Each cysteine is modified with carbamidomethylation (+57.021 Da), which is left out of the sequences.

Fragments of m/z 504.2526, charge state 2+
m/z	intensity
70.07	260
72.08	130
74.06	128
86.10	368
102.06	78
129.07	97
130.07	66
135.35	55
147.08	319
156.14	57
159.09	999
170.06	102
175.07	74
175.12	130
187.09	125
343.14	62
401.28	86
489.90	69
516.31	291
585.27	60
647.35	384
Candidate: SSWMDLLR - very strong
Calculated mass: 1006.4906 Da | Mass error: +0.0 ppm | Bond coverage: 5 of 7 | Protein: Major facilitator superfamily (MFS) profile domain-containing protein (SMACR_09292, A0A8S9A3P3) | Protein positions: 274-281
Fragment matches:
| m/z | ion |
|---|---|
| 175.12 | y1 |
| 401.28 | y3 |
| 516.31 | y4 |
| 647.35 | y5 |
| 175.07 | b2 |
| 343.14 | b3-H2O |
| 147.08 | a2 |
| 86.10 | Imm-L/I |
| 159.09 | Imm-W |

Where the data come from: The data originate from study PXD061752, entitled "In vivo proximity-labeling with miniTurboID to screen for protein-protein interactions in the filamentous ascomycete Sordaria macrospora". The sample under study is from Sordaria macrospora. The peptides come from proteins digested with trypsin. Acquisition instrument: Q Exactive HF. Note that fragments of known charge are reported as if singly charged.